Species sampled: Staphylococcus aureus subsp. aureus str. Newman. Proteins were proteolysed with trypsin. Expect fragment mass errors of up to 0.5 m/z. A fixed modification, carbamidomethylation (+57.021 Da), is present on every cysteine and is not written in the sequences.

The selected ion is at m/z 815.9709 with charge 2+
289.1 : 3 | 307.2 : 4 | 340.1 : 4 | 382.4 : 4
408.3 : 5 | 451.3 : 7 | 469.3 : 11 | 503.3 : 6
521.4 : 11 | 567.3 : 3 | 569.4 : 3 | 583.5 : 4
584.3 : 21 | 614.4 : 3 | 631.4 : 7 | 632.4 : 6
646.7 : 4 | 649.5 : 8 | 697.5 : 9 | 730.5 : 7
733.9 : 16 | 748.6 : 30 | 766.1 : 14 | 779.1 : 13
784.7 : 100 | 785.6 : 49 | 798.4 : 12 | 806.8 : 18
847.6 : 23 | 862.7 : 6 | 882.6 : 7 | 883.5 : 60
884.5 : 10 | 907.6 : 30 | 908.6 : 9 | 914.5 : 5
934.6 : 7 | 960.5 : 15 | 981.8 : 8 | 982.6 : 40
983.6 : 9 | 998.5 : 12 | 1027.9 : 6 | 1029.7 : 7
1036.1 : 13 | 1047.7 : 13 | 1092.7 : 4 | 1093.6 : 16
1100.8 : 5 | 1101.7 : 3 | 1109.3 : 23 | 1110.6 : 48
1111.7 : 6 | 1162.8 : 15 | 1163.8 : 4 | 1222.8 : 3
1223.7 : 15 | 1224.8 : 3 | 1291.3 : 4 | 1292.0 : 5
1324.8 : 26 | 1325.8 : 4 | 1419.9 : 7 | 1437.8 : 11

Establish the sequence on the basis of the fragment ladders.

Since the precursor at m/z 815.9709 has charge 2+, its neutral mass is 1629.927 Da.

From the C-terminus, the y series, with water plus one proton (19.018) as its origin:
y ion 340.1: +321.1 = a stretch of undetermined residues
y ion 469.3: +129.2 = E
y ion 584.3: +115.0 = D
y ion 697.5: +113.2 = L/I
y ion 883.5: +186.0 = a gap (could be W, or A + D, or E + G, or S + V, in either order)
y ion 982.6: +99.1 = V
y ion 1110.6: +128.0 = K/Q
y ion 1223.7: +113.1 = L/I
y ion 1324.8: +101.1 = T
y ion 1437.8: +113.0 = L/I
Step from the last y ion to MH+: 193.1 = a stretch of undetermined residues

Stepping through the b ions from the N-terminus, beginning from a proton (1.007):
b ion 307.2: +306.2 = a stretch of undetermined residues
b ion 408.3: +101.1 = T
b ion 521.4: +113.1 = L/I
b ion 649.5: +128.1 = K/Q
b ion 748.6: +99.1 = V
b ion 847.6: +99.0 = V
b ion 934.6: +87.0 = S
b ion 1047.7: +113.1 = L/I
b ion 1162.8: +115.1 = D

The steps fix [193.1]LTL(K/Q)VVSLDE[321.1], where a mass stands for residues that they leave open. Any L could be I.

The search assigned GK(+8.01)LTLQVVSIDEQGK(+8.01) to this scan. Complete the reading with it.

The gap of 193.1 is GK(+8.01), calculated 193.131.
The gap of 321.1 is QGK(+8.01), calculated 321.189.
The whole peptide comes to 1629.927 Da, against 1629.927 measured.

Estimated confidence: 99%
Peak identities:
b3 307.2
y3 340.1
b4 408.3
y4-H2O 451.3
y4 469.3
b5-H2O 503.3
b5 521.4
y5-NH3 567.3
y5 584.3
b6-H2O 631.4
b6 649.5
y6 697.5
b7-H2O 730.5
b7 748.6
b8 847.6
y8 883.5
y8 13C 884.5
b9 934.6
y9 982.6
y9 13C 983.6
b10-H2O 1029.7
b10 1047.7
y10-H2O 1092.7
y10-NH3 1093.6
y10 1110.6
y10 13C 1111.7
b11 1162.8
b11 13C 1163.8
y11 1223.7
y11 13C 1224.8
y12 1324.8
y12 13C 1325.8
y13 1437.8